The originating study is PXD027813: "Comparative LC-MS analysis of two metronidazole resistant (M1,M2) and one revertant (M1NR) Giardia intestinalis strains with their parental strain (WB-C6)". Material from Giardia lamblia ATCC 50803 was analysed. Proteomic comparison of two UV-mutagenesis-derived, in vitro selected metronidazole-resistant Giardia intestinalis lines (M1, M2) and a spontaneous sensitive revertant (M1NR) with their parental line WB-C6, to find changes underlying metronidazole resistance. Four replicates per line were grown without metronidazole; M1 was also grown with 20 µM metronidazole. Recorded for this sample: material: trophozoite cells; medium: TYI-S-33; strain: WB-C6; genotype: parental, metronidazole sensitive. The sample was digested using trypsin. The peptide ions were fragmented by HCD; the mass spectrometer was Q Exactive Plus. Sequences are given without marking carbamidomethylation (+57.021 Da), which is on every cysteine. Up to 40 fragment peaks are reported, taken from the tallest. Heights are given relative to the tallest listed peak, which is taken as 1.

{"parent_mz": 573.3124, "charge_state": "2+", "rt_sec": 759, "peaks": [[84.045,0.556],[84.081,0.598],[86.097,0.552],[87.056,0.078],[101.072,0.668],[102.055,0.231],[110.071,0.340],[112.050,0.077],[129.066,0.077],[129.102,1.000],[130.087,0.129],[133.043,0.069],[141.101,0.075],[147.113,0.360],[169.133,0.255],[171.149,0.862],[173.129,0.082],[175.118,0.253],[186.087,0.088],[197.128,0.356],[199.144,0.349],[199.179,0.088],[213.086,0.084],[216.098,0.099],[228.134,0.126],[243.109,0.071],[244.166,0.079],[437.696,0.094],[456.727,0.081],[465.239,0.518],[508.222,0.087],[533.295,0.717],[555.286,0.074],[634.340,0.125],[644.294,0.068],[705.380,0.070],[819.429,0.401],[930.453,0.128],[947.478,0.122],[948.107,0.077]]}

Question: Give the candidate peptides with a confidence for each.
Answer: VVQNATPSTTK
Estimated probability: 0.99

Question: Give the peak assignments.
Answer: 147.113 y1 | 533.295 y5 | 634.340 y6 | 705.380 y7 | 947.478 y9 | 199.144 b2 | 129.102 y1-H2O | 130.087 y1-NH3 | 930.453 y9-NH3 | 465.239 y9-H2O 2+ | 171.149 a2 | 84.045 imm. Q-NH3 | 84.081 imm. K-NH3 | 87.056 imm. N | 101.072 imm. Q